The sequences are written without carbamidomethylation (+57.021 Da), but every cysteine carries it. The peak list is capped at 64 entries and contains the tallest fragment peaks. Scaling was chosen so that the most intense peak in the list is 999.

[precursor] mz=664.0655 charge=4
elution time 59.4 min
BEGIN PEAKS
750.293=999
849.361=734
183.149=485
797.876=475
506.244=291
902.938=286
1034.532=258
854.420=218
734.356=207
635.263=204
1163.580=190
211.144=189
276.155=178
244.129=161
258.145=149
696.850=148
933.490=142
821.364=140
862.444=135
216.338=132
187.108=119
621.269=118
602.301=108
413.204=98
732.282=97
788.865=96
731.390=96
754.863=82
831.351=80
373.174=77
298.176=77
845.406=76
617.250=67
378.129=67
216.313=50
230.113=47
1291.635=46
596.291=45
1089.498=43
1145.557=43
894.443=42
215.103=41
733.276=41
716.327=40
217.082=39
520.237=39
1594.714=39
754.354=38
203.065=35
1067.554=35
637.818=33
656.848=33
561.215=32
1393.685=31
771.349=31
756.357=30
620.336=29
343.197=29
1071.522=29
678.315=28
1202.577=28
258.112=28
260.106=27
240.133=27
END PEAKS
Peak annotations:
- internal-PL-CO, 183.15
- internal-DV-CO, 187.11
- internal-SD, 203.07
- internal-PL, 211.14
- internal-DV, 215.10
- internal-DT, 217.08
- internal-TQ, 230.11
- b2, 244.13
- y2-H2O, 258.15
- y2, 276.16
- internal-PLS, 298.18
- b3, 373.17
- internal-FDD, 378.13
- internal-PLSD, 413.20
- y4, 506.24
- b4, 520.24
- y16 3+, 602.30
- b5-H2O, 617.25
- y5, 621.27
- b5, 635.26
- y11-NH3 2+, 637.82
- y12 2+, 696.85
- b6-H2O, 732.28
- b6-NH3, 733.28
- y6, 734.36
- b6, 750.29
- y13 2+, 754.35
- y14-H2O 2+, 788.87
- y14 2+, 797.88
- a7, 821.36
- b7-H2O, 831.35
- y15-H2O 2+, 845.41
- b7, 849.36
- y15 2+, 854.42
- y7, 862.44
- y16-NH3 2+, 894.44
- y16 2+, 902.94
- y8, 933.49
- y9, 1034.53
- y10-H2O, 1145.56
- y10, 1163.58
- y11, 1291.64
- y14, 1594.71
Candidate sequences:
  KDEFDDVPLSDTQETAKLDTEEK [99%]
PTMs: none
Cleavages seen: 19 of 22
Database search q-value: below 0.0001
Protein match: Mid-cell-anchored protein Z (mapZ, A0AAX1JZV0)
Residues: 141-163
Species: Streptococcus mutans
Precursor neutral mass: 2652.233 Da
Stretches of unproven order: K1-D2, T20-E21, E22-K23

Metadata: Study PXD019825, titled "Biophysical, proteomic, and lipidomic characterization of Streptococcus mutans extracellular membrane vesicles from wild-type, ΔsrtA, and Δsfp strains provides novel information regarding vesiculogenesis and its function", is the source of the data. The analysed material came from Streptococcus mutans serotype C. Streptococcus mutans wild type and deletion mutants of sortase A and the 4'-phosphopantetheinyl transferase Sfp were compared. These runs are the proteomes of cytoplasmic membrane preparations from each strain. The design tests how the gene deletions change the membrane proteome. Sample details: material: cytoplasmic membrane; medium: Terleckyj defined medium; genotype: srtA deletion. The peptides result from digestion with trypsin. MS used: Q Exactive HF.